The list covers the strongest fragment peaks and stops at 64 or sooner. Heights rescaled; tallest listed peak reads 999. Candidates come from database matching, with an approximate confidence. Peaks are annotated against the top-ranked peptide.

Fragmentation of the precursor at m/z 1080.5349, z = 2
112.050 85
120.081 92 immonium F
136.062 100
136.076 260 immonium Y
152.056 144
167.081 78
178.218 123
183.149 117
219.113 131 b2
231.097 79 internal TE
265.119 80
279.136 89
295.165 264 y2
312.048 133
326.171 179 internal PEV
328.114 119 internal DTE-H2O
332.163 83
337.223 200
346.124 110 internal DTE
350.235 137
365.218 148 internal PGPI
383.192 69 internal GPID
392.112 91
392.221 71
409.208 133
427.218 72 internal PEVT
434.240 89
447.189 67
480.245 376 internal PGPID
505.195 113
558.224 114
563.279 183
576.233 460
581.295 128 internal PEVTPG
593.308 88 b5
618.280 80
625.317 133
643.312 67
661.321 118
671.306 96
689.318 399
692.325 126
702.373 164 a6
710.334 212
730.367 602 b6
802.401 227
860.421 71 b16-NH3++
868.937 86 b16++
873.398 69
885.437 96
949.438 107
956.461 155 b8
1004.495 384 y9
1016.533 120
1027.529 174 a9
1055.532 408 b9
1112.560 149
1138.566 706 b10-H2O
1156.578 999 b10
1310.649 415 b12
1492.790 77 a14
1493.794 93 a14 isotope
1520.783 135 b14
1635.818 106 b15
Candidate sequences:
- FAVQFHPEVTPGPIDTEYL (confidence 99%)
Modified residues: none
Theoretical neutral mass: 2159.0575 Da
Precursor error: -1.1 ppm
Bonds covered: 11 of 18
Protein: Carbamoyl-phosphate synthase [ammonia], mitochondrial (CPS1, P31327)
Species: Homo sapiens
Residues the ladder does not order: F1-A2, V3-F5, P7-E8, P11-G12, P13-I14, Y18-L19

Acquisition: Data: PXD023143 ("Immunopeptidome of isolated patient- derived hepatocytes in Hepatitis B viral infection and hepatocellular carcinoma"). The sample under study is from Homo sapiens. Conditions of this sample: extract: HLA-I bound peptides (immunoprecipitation). No enzymatic digestion preceded the measurement of these peptides. The instrument in this experiment was Orbitrap Fusion Lumos; ions were fragmented by HCD.